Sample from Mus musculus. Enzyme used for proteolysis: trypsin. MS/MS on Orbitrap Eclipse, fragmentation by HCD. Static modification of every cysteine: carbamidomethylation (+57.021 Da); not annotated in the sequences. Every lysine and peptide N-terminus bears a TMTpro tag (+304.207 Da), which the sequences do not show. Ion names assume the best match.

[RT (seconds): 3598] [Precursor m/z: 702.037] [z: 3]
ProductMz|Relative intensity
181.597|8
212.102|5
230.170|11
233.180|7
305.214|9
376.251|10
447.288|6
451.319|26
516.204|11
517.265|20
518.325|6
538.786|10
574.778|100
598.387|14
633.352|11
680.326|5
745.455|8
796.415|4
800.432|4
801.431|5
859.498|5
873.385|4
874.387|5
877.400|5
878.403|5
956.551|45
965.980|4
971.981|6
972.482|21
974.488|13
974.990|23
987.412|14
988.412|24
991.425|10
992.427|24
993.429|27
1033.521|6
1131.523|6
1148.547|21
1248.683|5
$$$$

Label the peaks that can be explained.
mz,ion
451.319,y1
598.387,y2
745.455,y3
859.498,y4
956.551,y5
376.251,b1
447.288,b2
518.325,b3
633.352,b4
1033.521,b7
517.265,b7^2
1148.547,b8
574.778,b8^2
680.326,b10^2
1131.523,b8-NH3
212.102,int(PN)
516.204,int(DRED)
305.214,intact tag

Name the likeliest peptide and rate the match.
AAADREDDPNFFK
Reliability: 0.99

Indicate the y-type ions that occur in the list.
y1, y2, y3, y4 and y5.

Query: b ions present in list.
b1, b2, b3, b4, b7, b8 and b10.